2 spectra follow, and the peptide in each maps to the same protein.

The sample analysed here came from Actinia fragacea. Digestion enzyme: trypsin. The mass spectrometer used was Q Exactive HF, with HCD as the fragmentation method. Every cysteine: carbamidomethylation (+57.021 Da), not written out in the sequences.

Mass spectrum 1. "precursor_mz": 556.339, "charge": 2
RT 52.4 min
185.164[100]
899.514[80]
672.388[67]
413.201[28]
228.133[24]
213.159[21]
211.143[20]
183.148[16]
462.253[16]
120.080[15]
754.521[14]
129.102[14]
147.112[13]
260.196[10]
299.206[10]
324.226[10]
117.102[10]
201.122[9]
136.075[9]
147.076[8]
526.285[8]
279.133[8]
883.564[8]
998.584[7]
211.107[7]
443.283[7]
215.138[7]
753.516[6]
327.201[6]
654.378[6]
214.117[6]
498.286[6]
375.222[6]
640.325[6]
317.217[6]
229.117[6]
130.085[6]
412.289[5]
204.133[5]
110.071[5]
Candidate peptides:
1. LVGGLPLSDLK, very high, 99%
Assignments:
* 129.102 = y1-18
* 130.085 = y1-17
* 147.112 = y1
* 183.148 = int(LP-28)
* 185.164 = a2
* 201.122 = int(LS)
* 211.143 = int(LP)
* 213.159 = b2
* 214.117 = int(VGG)
* 228.133 = int(GGL)
* 229.117 = int(DL)
* 260.196 = y2
* 299.206 = a4
* 324.226 = int(LPL)
* 327.201 = b4
* 375.222 = y3
* 413.201 = int(PLSD)
* 462.253 = y4
* 526.285 = int(PLSDL)
* 654.378 = y6-18
* 672.388 = y6
* 899.514 = y9
* 998.584 = y10

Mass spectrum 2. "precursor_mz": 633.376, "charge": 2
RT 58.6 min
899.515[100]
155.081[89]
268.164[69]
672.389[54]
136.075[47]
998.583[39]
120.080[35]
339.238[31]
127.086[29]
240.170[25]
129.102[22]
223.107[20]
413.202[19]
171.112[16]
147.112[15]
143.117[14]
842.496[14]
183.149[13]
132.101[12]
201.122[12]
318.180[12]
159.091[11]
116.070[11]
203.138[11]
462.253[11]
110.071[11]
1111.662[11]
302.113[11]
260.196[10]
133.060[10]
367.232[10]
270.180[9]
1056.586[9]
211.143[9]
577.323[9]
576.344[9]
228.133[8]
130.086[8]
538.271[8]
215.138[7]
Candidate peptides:
1. GPLVGGLPLSDLK, very high, 99%
Assignments:
* 127.086 = a2
* 129.102 = y1-18
* 130.086 = y1-17
* 143.117 = int(GL-28)
* 147.112 = y1
* 155.081 = b2
* 171.112 = int(GL)
* 183.149 = int(PL-28)
* 201.122 = int(LS)
* 211.143 = int(PL)
* 228.133 = int(GGL)
* 240.170 = a3
* 260.196 = y2
* 268.164 = b3
* 270.180 = int(LVG)
* 339.238 = a4
* 367.232 = b4
* 413.202 = int(PLSD)
* 462.253 = y4
* 576.344 = b7-18
* 672.389 = y6
* 842.496 = y8
* 899.515 = y9
* 998.583 = y10
* 1111.662 = y11

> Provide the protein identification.
Uncharacterized protein LOC116305227 (LOC116305227, A0A6P8IVF0, Actinia tenebrosa).

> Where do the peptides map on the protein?
GPLVGGLPLSDLK (439-451), LVGGLPLSDLK (441-451).

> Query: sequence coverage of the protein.
13 out of 761 residues (2%).